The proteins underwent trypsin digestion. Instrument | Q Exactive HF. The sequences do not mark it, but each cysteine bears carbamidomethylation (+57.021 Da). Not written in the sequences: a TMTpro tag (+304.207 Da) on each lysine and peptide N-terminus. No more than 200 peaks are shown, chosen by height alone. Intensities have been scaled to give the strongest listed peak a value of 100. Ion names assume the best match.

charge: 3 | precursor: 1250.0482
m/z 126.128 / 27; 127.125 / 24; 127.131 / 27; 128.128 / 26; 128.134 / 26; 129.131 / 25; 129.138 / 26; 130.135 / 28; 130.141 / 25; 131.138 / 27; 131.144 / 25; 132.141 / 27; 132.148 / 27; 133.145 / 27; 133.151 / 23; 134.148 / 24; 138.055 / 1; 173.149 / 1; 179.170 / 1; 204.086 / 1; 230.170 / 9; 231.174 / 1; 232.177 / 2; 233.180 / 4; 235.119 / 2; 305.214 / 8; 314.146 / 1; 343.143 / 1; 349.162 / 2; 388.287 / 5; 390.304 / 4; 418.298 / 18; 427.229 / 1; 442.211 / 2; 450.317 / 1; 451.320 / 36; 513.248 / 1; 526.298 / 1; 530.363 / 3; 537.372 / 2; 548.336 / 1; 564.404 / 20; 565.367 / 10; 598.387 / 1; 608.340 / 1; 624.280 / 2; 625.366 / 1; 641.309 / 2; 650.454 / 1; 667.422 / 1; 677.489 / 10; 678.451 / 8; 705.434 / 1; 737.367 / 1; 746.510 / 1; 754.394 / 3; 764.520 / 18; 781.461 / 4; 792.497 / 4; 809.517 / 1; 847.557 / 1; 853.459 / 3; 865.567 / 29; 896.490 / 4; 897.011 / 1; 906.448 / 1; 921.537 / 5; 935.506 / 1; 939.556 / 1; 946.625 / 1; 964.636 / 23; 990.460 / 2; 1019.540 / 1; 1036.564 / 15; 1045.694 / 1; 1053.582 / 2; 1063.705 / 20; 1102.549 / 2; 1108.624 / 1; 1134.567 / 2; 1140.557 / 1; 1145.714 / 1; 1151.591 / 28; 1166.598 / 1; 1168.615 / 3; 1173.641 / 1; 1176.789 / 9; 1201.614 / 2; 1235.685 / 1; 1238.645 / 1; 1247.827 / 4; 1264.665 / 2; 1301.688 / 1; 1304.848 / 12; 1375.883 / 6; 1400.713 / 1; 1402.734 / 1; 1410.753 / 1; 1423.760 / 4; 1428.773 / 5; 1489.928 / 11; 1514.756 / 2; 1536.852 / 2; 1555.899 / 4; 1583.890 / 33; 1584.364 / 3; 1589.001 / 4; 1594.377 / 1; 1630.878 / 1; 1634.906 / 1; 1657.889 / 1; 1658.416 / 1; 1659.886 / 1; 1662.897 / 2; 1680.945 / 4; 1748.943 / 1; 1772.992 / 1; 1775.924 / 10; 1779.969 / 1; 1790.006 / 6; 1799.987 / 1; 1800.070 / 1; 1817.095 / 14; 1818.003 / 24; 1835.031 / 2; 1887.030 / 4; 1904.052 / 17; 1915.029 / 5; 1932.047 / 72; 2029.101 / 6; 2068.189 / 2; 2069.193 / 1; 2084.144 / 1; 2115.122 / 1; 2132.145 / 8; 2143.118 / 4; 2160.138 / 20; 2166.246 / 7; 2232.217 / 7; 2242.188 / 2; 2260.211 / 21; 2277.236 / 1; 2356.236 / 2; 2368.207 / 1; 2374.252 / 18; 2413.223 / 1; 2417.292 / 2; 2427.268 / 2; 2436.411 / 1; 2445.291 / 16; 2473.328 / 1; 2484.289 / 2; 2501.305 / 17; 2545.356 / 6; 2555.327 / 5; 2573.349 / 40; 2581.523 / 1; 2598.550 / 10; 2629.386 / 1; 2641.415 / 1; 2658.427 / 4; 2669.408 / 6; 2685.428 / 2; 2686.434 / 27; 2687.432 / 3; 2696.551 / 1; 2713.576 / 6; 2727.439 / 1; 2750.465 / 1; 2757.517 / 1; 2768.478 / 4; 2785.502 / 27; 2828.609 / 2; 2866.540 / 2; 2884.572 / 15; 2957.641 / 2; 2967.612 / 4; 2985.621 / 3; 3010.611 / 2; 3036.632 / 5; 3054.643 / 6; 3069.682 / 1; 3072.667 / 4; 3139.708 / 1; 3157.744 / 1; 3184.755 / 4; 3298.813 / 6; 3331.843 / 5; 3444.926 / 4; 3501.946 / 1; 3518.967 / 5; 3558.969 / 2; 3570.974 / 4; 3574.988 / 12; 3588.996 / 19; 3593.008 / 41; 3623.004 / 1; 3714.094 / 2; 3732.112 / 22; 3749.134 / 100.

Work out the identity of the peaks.
451.32: y1 +K, 564.40: y2 +I, 677.49: y3 +L, 764.52: y4 +S, 865.57: y5 +T, 964.64: y6 +V, 1063.71: y7 +V, 1176.79: y8 +I, 1247.83: y9 +A, 1304.85: y10 +G, 1375.88: y11 +A, 1489.93: y12 +N, 1589.00: y13 +V, 1817.10: y15 +PM, 2068.19: y17 +HN, 418.30: b1 +L, 565.37: b2 +F, 678.45: b3 +L, 792.50: b4 +N, 921.54: b5 +E, 1036.56: b6 +D, 1151.59: b7 +D, 1583.89: b8 +K, 1680.95: b9 +P, 1818.00: b10 +H, 1932.05: b11 +N, 2029.10: b12 +P, 2160.14: b13 +M, 2501.31: b17, 2685.43: b19 +AI, 3184.76: b24, 746.51: y4-H2O, 847.56: y5-H2O, 946.63: y6-H2O, 1045.69: y7-H2O, 1800.07: y15-NH3, 1019.54: b6-NH3, 1134.57: b7-NH3, 1799.99: b10-H2O, 1915.03: b11-NH3, 2143.12: b13-NH3, 2242.19: b14-NH3, 2356.24: b15-NH3, 2427.27: b16-NH3, 2484.29: b17-NH3, 2555.33: b18-NH3, 2866.54: b21-NH3, 2967.61: b22-NH3, 3054.64: b23-NH3, 1584.36: b24-NH3^2+, 390.30: a1, 537.37: a2, 650.45: a3, 1555.90: a8, 1790.01: a10, 1904.05: a11, 2132.15: a13, 2473.33: a17, 235.12: internal PH, 314.15: internal NAGA, 343.14: internal NPM, 349.16: internal PHN, 442.21: internal NPMV, 513.25: internal PMVNA, 530.36: internal KP, 548.34: internal DK, 667.42: internal KPH, 781.46: internal KPHN, 305.21: whole tag, 126.13: reporter ion, 127.13: reporter ion, 127.13: reporter ion, 128.13: reporter ion, 128.13: reporter ion, 129.13: reporter ion, 129.14: reporter ion, 130.14: reporter ion, 130.14: reporter ion, 131.14: reporter ion, 131.14: reporter ion, 132.14: reporter ion, 132.15: reporter ion, 133.15: reporter ion, 133.15: reporter ion, 134.15: reporter ion, 2069.19: y17 iso1

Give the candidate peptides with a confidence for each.
- LFLNEDDKPHNPMVNAGAIVVTSLIK (confidence 99%)

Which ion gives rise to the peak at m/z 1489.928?
Peak m/z 1489.928 -> y12: the last 12 residues (NAGAIVVTSLIK), charge 1+.

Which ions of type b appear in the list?
b1, b2, b3, b4, b5, b6, b7, b8, b9, b10, b11, b12, b13, b17, b19 and b24.